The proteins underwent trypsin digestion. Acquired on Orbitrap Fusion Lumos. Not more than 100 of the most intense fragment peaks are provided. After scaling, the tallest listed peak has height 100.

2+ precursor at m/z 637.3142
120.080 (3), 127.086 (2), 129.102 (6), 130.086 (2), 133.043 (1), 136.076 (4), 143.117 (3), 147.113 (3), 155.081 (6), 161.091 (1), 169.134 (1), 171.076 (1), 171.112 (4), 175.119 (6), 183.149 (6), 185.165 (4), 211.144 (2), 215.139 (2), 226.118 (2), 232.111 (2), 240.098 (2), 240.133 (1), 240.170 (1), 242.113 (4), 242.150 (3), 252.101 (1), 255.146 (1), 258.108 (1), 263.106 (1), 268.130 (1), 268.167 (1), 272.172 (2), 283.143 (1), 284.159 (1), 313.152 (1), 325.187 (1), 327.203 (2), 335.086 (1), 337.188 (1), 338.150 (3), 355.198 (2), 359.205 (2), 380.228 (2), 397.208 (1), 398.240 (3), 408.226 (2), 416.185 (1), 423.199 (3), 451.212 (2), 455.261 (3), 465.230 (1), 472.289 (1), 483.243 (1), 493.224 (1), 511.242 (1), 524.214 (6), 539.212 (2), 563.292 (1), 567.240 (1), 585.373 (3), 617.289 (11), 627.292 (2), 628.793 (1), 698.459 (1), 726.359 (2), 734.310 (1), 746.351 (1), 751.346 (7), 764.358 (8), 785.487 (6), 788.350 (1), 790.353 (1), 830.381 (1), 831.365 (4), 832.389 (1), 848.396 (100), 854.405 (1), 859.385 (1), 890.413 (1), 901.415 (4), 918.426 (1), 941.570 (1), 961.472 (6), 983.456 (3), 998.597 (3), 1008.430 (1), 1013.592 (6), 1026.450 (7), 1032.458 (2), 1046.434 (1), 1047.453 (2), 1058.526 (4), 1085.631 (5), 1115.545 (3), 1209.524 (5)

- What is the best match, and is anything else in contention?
  #1 ASGPLPNLGEM[Dioxidation]R (0.90)

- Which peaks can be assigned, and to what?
  int(GP-CO) = 127.086, int(LG-CO) = 143.117, int(GP) = 155.081, int(LG) = 171.112, y1+ = 175.119, int(PL-CO) = 183.149, int(PL) = 211.144, int(SGP) = 242.113, int(GPL) = 268.167, b4+ = 313.152, int(LPN) = 325.187, y2+ = 338.150, int(SGPL) = 355.198, b5-H2O+ = 408.226, y7-NH3++ = 416.185, y4+ = 524.214, p-NH3++ = 628.793, y6-NH3+ = 734.310, y6+ = 751.346, y7-H2O+ = 830.381, y7-NH3+ = 831.365, y7+ = 848.396, y8+ = 961.472, y9+ = 1058.526, y10+ = 1115.545

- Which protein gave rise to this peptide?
  Cytosol aminopeptidase (g.22071, A0A1B6F9Z0, Cuerna arida), residues 93 to 104 (not unique: other genes encoding it, 1).

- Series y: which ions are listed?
  y1, y2, y4, y6, y7, y8, y9 and y10.